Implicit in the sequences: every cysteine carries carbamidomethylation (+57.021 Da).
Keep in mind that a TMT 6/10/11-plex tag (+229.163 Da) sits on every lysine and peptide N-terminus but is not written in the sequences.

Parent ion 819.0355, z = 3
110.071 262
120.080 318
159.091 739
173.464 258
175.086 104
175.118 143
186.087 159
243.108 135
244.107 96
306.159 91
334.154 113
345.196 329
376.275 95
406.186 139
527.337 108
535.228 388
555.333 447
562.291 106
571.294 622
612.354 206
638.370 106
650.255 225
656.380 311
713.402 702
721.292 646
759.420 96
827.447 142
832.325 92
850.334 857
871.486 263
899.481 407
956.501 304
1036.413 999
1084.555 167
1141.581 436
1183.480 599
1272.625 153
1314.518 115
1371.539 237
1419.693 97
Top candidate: DPITGWGQGMFWEADECAR
ID confidence: 99%
Modified residues: only the fixed ones
Elemental formula: C105[13C]4H156N27[15N]O33S2
Precursor error: -3.6 ppm
Matched intensity: 84%
Bond coverage: 16 of 18
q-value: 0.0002
Observed mass: 2454.085 Da
Residues whose order the peaks leave open: P2-I3, C17-A18
Interpreted peaks: 120.08 imm. F, 159.09 imm. W, 175.12 y(1), 186.09 int GQ, 243.11 int GQG, 244.11 int GW, 306.16 int FW-CO, 334.15 int FW, 345.20 b(1), 406.19 y(3), 527.34 a(3), 535.23 y(4), 555.33 b(3), 638.37 b(4)-H2O, 650.26 y(5), 656.38 b(4), 713.40 b(5), 721.29 y(6), 832.33 y(7)-H2O, 850.33 y(7), 871.49 a(6), 899.48 b(6), 956.50 b(7), 1036.41 y(8), 1084.56 b(8), 1141.58 b(9), 1183.48 y(9), 1272.63 b(10), 1314.52 y(10), 1371.54 y(11), 1419.69 b(11)

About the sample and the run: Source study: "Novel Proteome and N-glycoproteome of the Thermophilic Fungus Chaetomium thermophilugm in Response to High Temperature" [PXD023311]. The biological source of the sample is Thermochaetoides thermophila. Experimental condition: strain: CGMCC 3.17990; material: mycelium; medium: CCM medium; time: 3 days growth; temperature: 30, 50 and 55 °C mixed in one TMT set; fraction: 14. Cleavage enzyme: trypsin. Instrument: Q Exactive Plus (fragmentation by HCD).